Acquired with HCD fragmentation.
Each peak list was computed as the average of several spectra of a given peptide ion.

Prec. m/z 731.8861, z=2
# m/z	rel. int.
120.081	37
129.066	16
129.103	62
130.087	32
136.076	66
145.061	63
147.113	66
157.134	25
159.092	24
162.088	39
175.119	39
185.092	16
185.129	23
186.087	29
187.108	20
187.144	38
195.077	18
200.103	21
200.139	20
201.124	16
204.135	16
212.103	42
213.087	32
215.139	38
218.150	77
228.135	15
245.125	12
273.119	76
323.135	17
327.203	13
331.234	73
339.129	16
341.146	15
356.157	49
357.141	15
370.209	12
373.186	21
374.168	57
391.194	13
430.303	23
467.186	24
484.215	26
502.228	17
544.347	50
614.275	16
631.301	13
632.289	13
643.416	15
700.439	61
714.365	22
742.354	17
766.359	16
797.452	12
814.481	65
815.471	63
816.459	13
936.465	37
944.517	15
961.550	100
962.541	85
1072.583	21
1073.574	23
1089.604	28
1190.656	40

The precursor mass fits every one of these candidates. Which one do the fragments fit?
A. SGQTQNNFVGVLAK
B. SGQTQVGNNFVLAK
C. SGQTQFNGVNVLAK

The answer is SGQTQFNGVNVLAK, option C.

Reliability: almost certain, 99%
Fragment ions:
ion	m/z
imm F	120.081
y(1)-18	129.103
y(1)-17	130.087
b(2)	145.061
y(1)	147.113
internal LA-28	157.134
internal LA	185.129
internal GQ	186.087
y(2)-18	200.139
y(2)-17	201.124
y(2)	218.150
a(3)	245.125
b(3)	273.119
internal NVL	327.203
y(3)	331.234
b(4)-18	356.157
b(4)-17	357.141
internal GVNV	370.209
b(4)	374.168
y(4)	430.303
b(5)-18	484.215
b(5)	502.228
y(5)	544.347
y(6)	643.416
y(7)	700.439
y(8)-17	797.452
y(8)	814.481
y(8) 13C	815.471
y(9)-17	944.517
y(9)	961.550
y(9) 13C	962.541
y(10)-17	1072.583
y(10)-17 13C	1073.574
y(10)	1089.604
y(11)	1190.656